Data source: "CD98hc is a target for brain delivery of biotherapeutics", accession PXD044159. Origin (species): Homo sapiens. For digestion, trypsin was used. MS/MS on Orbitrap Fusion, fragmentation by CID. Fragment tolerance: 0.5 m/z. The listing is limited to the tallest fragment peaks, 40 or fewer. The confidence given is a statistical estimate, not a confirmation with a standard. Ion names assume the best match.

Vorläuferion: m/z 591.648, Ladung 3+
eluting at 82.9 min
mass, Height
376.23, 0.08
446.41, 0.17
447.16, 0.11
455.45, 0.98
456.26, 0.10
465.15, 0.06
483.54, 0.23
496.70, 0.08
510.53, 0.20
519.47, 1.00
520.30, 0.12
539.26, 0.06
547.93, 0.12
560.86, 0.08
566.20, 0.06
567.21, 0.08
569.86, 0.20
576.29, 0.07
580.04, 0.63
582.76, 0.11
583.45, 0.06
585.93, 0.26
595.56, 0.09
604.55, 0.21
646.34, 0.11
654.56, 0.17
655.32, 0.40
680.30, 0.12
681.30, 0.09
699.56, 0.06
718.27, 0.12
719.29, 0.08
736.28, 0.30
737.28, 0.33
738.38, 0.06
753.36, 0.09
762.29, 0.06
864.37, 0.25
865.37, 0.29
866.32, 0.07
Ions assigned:
y1 +K(tmt) 376.23
y2 +Y 539.26
y6^2 455.45
y7^2 +Q 519.47
y9^2 +GL 604.55
y10^2 +T 655.32
b4 465.15
b5 +T 566.20
b7 +GL 736.28
b8 +Q 864.37
b13^2 699.56
b4-18 447.16
b7-18 718.27
prec-18^3 585.93
b7-18 isotope 719.29
Best candidate: SYTITGLQPGTDYK(tmt) - 0.99
PTMs: a TMT 6/10/11-plex tag on K14
Elemental formula: C77[13C]4H126N17[15N]O26
Bond coverage: 6 of 13
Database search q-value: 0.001
Species: Homo sapiens
Observed mass: 1771.922 Da